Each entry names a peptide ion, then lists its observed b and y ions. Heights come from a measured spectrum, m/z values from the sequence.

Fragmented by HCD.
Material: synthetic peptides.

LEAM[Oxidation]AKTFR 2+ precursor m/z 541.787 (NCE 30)
> 175.12  100 y1
> 243.13  490 b2
> 314.17  170 b3
> 322.19  50 y2
> 385.20  200 y6(2+)
> 420.72  999 y7(2+)
> 423.24  200 y3
> 461.21  60 b4
> 485.24  480 y8(2+)
> 532.24  10 b5
> 551.33  240 y4
> 622.37  360 y5
> 769.40  150 y6
> 840.44  509 y7
> 908.45  10 b8
> 969.48  70 y8

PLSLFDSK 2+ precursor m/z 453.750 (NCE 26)
> 147.11  60 y1
> 211.14  250 b2
> 234.14  470 y2
> 298.18  100 b3
> 349.17  50 y3
> 411.26  30 b4
> 496.24  120 y4
> 609.32  90 y5
> 673.36  150 b6
> 696.36  999 y6
> 809.44  420 y7

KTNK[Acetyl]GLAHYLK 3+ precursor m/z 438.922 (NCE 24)
> 147.11  270 y1
> 230.15  10 b2
> 257.65  90 b4(2+)
> 260.20  90 y2
> 280.66  220 y4(2+)
> 286.16  110 b5(2+)
> 316.18  210 y5(2+)
> 342.71  40 b6(2+)
> 344.19  30 b3
> 372.72  40 y6(2+)
> 401.23  60 y7(2+)
> 423.26  250 y3
> 446.75  400 b8(2+)
> 486.29  110 y8(2+)
> 514.30  160 b4
> 528.29  430 b9(2+)
> 543.31  220 y9(2+)
> 560.32  400 y4
> 571.32  440 b5
> 584.83  370 b10(2+)
> 593.83  999 y10(2+)
> 631.36  490 y5
> 684.40  170 b6
> 744.44  90 y6
> 755.44  150 b7
> 801.46  230 y7
> 892.50  60 b8
> 971.57  60 y8

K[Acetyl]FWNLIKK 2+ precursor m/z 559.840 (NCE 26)
> 147.11  270 y1
> 275.21  340 y2
> 318.18  340 b2
> 388.29  120 y3
> 474.79  20 y7(2+)
> 501.38  60 y4
> 504.26  130 b3
> 615.42  170 y5
> 618.30  80 b4
> 731.39  280 b5
> 801.50  999 y6
> 844.47  210 b6
> 948.57  300 y7
> 972.57  30 b7

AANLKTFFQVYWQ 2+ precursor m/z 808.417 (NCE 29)
> 147.08  559 y1
> 257.12  130 b3
> 333.16  999 y2
> 370.21  130 b4
> 496.22  220 y3
> 498.30  80 b5
> 511.28  200 b9(2+)
> 560.81  80 b10(2+)
> 595.29  70 y4
> 599.35  80 b6
> 735.38  190 b12(2+)
> 893.49  90 b8
> 1021.55  240 b9
> 1120.61  410 b10
> 1283.68  450 b11
> 1469.76  60 b12